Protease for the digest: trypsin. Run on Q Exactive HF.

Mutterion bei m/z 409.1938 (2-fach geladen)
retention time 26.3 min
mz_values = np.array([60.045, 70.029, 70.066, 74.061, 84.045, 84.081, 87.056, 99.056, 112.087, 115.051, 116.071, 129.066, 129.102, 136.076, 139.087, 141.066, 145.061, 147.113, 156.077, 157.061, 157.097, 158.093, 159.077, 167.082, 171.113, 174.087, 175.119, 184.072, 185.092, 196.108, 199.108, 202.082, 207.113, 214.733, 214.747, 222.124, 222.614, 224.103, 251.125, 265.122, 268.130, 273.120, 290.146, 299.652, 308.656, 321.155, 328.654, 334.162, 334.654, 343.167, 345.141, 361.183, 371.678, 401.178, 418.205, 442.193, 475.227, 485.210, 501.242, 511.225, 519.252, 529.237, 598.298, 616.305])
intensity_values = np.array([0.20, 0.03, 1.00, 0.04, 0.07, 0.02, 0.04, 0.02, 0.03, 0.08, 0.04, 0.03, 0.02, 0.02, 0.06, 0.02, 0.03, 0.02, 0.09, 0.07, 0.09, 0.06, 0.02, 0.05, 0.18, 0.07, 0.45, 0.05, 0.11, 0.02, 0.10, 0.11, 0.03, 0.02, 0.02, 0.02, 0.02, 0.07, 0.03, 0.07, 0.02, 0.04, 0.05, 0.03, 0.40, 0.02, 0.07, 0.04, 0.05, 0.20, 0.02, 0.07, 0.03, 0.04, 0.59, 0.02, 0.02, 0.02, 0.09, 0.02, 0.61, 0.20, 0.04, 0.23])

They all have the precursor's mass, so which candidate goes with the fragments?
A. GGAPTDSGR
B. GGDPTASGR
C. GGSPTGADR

Option C. How many b and y ions does each candidate match? 3 for A, 2 for B and 9 for C.

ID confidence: 99%
Ion assignments: 175.119 [y1], 290.146 [y2], 361.183 [y3], 418.205 [y4], 519.252 [y5], 616.305 [y6], 308.656 [y6²⁺], 115.051 [b2], 202.082 [b3], 158.093 [y1-NH3], 273.120 [y2-NH3], 401.178 [y4-NH3], 501.242 [y5-H2O], 251.125 [y5-H2O²⁺], 598.298 [y6-H2O], 299.652 [y6-H2O²⁺], 371.678 [y8-H2O²⁺], 184.072 [b3-H2O], 87.056 [a2], 174.087 [a3], 129.066 [int(GA)], 141.066 [int(TG-H2O)], 145.061 [int(GS)], 157.097 [int(SP-CO)], 159.077 [int(TG)], 167.082 [int(SP-H2O)], 171.113 [int(PT-CO)], 185.092 [int(SP)], 199.108 [int(PT)], 345.141 [int(TGAD)], 442.193 [int(PTGAD)], 60.045 [immonium S], 70.066 [immonium P], 74.061 [immonium T], 112.087 [immonium R-NH3]